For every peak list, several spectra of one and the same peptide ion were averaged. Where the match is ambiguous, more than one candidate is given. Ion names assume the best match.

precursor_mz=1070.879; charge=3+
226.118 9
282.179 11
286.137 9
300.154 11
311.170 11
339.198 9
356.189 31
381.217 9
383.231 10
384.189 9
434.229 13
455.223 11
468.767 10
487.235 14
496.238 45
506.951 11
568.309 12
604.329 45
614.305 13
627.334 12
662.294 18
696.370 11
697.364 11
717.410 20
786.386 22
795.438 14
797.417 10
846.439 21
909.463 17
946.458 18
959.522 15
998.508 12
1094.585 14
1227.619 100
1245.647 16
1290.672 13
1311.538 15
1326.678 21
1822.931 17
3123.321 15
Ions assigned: 282.18 int. PAI; 286.14 int. DAV; 300.15 int. LDA; 356.19 b4+; 381.22 int. PSPV; 487.24 b5+; 496.24 int. PSPVD; 614.31 y12++; 662.29 y6+; 786.39 b8+; 946.46 y9+; 959.52 y19-NH3++; 998.51 b10+; 1227.62 y12+; 1326.68 y13+
Top candidate: GVQAMLDAVIDYLPSPVDVPAINGILDDGKD
Conf.: 90%
PTMs: none | Calculated mass: 3209.6166 Da | Intensity explained: 50% | Bonds covered: 8 of 30 | From protein: Elongation factor G (fusA, P0A6M8) | Position in protein: 274-304 | Order not shown by the fragments: G1-A4, L6-A8, V9-I10, D11-D18, P20-I22, N23-I25, L26-D31

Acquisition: Derived from Escherichia coli. MS2 fragmentation method: HCD.